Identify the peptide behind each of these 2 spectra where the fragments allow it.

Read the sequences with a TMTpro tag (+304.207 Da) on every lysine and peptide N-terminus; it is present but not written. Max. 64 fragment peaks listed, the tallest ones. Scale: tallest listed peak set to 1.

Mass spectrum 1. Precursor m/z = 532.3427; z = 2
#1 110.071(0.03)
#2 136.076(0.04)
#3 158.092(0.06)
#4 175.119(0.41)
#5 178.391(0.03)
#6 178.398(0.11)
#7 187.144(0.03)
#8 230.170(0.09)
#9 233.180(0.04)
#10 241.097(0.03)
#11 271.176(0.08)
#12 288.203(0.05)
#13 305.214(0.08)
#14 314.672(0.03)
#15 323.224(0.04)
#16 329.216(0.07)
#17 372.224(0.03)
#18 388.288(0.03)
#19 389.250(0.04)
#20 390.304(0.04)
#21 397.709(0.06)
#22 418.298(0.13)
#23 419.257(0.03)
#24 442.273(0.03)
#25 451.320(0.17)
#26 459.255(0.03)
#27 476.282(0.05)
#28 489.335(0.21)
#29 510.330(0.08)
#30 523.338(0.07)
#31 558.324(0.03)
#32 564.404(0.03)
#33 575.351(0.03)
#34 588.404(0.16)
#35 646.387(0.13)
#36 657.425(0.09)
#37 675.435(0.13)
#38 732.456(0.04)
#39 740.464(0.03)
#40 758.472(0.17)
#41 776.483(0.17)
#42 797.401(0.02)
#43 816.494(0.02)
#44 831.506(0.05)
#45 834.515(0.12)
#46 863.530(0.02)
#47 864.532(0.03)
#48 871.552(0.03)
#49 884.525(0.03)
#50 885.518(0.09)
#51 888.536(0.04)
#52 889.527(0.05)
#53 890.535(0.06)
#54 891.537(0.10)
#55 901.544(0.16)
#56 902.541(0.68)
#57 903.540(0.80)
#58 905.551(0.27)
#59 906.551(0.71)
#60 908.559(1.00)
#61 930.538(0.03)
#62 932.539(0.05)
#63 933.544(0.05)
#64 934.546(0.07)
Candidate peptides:
* LAVSTIR, likely, 80%
* LAVSTLR, long shot, 15%
Annotated peaks for the first candidate:
  175.119 y1
  489.335 b2
  758.472 b5-H2O
  776.483 b5
  588.404 b3
  418.298 b1
  646.387 y6
  675.435 b4
  657.425 b4-H2O
  305.214 tag ion
  271.176 y2-NH3
  523.338 precursor-H2O++
  158.092 y1-NH3
  288.203 y2
  476.282 y4
  390.304 a1
  389.250 y3
  871.552 b6-H2O
  459.255 y4-NH3
  575.351 y5
  558.324 y5-NH3
  372.224 y3-NH3

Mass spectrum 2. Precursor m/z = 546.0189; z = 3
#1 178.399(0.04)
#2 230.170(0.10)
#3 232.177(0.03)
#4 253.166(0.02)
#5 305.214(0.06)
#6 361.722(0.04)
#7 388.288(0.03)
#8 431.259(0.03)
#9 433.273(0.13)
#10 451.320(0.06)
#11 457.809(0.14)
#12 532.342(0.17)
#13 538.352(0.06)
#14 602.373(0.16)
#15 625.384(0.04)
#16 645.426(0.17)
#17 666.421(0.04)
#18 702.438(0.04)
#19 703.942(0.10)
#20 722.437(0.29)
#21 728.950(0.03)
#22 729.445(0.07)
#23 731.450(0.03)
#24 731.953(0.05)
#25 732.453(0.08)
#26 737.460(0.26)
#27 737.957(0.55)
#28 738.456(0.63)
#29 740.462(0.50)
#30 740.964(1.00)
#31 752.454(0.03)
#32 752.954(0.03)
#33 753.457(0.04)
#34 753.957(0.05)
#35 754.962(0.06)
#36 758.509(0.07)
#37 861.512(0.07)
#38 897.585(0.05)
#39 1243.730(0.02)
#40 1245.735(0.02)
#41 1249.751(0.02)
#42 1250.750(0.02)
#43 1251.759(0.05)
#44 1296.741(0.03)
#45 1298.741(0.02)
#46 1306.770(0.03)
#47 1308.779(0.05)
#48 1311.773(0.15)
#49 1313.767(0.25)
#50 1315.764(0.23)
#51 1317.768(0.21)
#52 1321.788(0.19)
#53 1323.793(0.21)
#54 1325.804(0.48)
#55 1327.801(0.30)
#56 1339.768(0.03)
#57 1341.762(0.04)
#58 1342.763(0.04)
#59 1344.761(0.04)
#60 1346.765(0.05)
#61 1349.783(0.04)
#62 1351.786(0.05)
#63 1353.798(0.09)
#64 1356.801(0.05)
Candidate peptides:
* QVLIRPSSK, toss-up, 50%
* QVLLRPSSK, toss-up, 50%
Annotated peaks for the first candidate:
  722.437 y4
  645.426 b3
  532.342 b2
  457.809 b5++
  433.273 b1
  861.512 y5-NH3
  758.509 b4
  538.352 y2
  451.320 y1
  305.214 tag ion
  897.585 b5-NH3
  625.384 y3
  361.722 y4++
  431.259 y5-NH3++

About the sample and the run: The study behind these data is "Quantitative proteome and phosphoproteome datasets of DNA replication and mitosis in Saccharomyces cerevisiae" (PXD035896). The analysed material came from Saccharomyces cerevisiae. Experimental condition: strain: W303; material: cells; genotype: wild type; medium: YEPD (yeast extract, peptone, glucose); method: TMT isobaric labelling. Enzyme: trypsin. Fragmented using HCD.